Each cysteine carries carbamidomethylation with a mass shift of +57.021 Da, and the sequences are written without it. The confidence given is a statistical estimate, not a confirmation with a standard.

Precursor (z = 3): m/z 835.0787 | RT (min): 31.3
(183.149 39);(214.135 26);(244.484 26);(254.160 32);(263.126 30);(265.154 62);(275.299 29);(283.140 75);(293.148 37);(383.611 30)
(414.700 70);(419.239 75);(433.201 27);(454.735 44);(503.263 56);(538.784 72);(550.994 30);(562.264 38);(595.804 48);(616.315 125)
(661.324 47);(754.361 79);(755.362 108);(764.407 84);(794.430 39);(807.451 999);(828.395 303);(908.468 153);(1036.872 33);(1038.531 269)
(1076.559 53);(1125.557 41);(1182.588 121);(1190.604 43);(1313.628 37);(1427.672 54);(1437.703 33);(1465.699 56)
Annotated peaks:
mz,ion
616.315,y6
828.395,y8 +PD
414.700,y8++
1038.531,y10 +PL
1125.557,y11 +S
1182.588,y12 +G
1313.628,y13 +M
1427.672,y14 +N
254.160,b2 +RP
794.430,b7
908.468,b8 +N
454.735,b8++
503.263,b9++ +P
1076.559,b10 +A
538.784,b10++
1190.604,b11 +N
595.804,b11++
661.324,b12++ +M
1465.699,b14 +GS
1437.703,a14
283.140,PGQ internal
First choice: RPGQQLNNPANMGSPLPDGAGQQR - highly likely, 90%
Molecular formula: C102H167N37O35S
Calculated mass: 2502.2146 Da
Share of listed intensity explained: 50%
Bonds covered: 11 of 23
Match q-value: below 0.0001
Protein: LisH domain-containing protein (CTHT_0047260, G0S9V0)
Position in protein: 502-525
Taxon: Chaetomium thermophilum
Precursor neutral mass: 2502.214 Da
Residues whose order the peaks leave open: R1-P2, G3-N7, P15-L16, P17-D18, G19-R24

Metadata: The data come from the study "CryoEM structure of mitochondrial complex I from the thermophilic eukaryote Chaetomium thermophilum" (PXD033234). Source organism: Thermochaetoides thermophila. Experimental condition: material: purified mitochondrial complex I. Cleaved with trypsin. MS2 spectra: HCD, acquired on Orbitrap Fusion Lumos.